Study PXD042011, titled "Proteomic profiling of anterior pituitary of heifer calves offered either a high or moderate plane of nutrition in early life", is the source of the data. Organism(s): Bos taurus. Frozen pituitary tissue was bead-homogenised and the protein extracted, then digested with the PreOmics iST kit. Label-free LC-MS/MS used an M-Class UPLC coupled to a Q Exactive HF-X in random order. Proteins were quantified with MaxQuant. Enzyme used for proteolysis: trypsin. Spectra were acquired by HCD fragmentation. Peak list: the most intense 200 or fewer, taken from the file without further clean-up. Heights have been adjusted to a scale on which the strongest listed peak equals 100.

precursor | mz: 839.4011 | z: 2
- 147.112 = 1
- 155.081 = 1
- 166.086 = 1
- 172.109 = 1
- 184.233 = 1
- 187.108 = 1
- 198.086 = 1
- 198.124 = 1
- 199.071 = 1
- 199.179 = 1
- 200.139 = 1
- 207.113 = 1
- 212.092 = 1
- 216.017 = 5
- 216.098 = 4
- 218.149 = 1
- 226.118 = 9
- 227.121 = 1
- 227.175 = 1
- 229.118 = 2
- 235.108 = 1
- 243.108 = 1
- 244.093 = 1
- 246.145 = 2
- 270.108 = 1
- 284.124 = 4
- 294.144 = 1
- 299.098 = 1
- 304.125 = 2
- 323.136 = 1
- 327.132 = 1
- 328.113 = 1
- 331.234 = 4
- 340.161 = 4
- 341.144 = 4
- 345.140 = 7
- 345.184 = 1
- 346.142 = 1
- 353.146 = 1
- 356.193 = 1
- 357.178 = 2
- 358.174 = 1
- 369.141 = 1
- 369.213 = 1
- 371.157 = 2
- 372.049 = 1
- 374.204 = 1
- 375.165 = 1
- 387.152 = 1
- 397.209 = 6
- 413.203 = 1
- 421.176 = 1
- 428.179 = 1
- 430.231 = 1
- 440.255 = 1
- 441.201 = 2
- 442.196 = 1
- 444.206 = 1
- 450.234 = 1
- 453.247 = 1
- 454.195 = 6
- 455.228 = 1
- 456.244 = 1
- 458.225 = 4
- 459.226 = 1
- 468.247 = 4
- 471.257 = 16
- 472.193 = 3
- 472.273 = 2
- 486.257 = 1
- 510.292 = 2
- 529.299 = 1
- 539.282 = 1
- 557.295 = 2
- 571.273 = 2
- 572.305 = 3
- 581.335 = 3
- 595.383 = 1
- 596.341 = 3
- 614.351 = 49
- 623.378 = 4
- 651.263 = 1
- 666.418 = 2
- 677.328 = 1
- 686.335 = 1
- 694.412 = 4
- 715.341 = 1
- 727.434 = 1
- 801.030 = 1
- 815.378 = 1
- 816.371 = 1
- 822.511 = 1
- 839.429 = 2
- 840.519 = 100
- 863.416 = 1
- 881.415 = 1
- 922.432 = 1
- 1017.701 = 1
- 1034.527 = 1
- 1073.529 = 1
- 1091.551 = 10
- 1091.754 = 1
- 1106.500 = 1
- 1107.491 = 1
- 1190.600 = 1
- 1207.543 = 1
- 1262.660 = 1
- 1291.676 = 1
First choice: TNEIVEEQYTPQNL
ID confidence: 0.99
Calculated monoisotopic mass: 1676.7893 Da
Mass error: -1.0 ppm
Bond coverage: 10 of 13
Taxon: Bos taurus
Neutral mass: 1676.788 Da
Residues the ladder does not order: T1-N2, Q8-Y9, N13-L14
Assigned peaks: 471.257 y4, 345.140 b3, 340.161 int PQN, 458.225 b4, 216.098 b2, 572.305 y5, 246.145 y2, 229.118 y2-17, 557.295 b5, 441.201 b4-17, 357.178 y3-17, 356.193 y3-18, 815.378 b7, 453.247 y4-18, 459.226 b4+i, 686.335 b6, 199.071 b2-17, 369.141 int EEQ-18, 328.113 b3-17, 1106.500 b9, 374.204 y3, 430.231 a4, 346.142 b3+i, 529.299 a5, 456.244 int NEIV, 327.132 b3-18, 387.152 int EEQ, 863.416 y7, 1207.543 b10, 539.282 b5-18, 198.086 b2-18